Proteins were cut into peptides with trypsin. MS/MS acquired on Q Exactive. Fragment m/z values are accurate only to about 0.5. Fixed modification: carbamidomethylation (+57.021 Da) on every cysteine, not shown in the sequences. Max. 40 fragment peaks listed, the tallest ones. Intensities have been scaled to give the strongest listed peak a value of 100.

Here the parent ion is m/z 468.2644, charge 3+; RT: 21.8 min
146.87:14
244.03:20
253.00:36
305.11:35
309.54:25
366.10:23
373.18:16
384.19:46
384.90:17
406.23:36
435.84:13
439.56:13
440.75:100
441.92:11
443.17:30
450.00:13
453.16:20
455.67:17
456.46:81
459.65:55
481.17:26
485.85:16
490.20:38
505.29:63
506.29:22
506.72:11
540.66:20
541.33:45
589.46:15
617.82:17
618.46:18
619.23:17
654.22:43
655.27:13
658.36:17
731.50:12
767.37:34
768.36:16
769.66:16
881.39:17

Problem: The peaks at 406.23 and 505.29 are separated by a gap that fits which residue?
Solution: The match is valine (V): gap 99.06, residue mass 99.07.

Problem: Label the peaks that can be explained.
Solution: 146.87 is y1 +K; 305.11 is y3 +GT; 406.23 is y4 +T; 505.29 is y5 +V; 618.46 is y6 +L; 309.54 is y6²⁺; 731.50 is y7 +L; 366.10 is y7²⁺; 481.17 is y9²⁺ +TE; 450.00 is b8²⁺; 384.19 is b7-H2O²⁺; 440.75 is b8-H2O²⁺; 506.29 is y5 isotope

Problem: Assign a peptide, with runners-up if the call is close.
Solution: EPSKTELLVTGTK (99%)

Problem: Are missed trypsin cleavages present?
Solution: The chain stayed uncut after K4, which makes 1.

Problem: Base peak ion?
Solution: m/z 440.75 represents b8-H2O²⁺, namely the first 8 residues (EPSKTELL), charge 2+ after loss of water.

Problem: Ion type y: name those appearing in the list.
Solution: y1, y3, y4, y5, y6, y7 and y9.